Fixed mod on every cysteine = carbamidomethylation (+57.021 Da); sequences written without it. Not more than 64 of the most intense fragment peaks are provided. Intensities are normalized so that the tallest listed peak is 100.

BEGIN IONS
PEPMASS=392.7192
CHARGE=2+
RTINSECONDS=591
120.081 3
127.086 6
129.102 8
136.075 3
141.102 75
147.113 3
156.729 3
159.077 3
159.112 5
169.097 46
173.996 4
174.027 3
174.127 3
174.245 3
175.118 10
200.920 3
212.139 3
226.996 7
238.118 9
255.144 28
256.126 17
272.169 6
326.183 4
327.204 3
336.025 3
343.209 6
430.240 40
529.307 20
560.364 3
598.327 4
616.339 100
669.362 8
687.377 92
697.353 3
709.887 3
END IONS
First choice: PASVSAPR
How sure: high, 99%
Competing matches: n/a
Calculated monoisotopic mass: 783.4239 Da | Mass error: -0.1 ppm | Matched intensity: 87% | From protein: General transcription factor IIF subunit 2 (GTF2F2, P13984) | Location: 72-79 | Species: Homo sapiens | Residues the ladder does not order: none
Ion assignments: 141.102 = a(2); 159.077 = int. AS; 169.097 = b(2); 175.118 = y(1); 238.118 = b(3)-H2O; 255.144 = y(2)-NH3; 256.126 = b(3); 272.169 = y(2); 326.183 = y(3)-NH3; 343.209 = y(3); 430.240 = y(4); 529.307 = y(5); 598.327 = y(6)-H2O; 616.339 = y(6); 669.362 = y(7)-H2O; 687.377 = y(7)

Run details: Derived from Homo sapiens. Recorded for this sample: treatment: bait: KAT6A-P300 fusion. Proteolysis: trypsin. MS2 spectra: HCD, acquired on Orbitrap Exploris 480.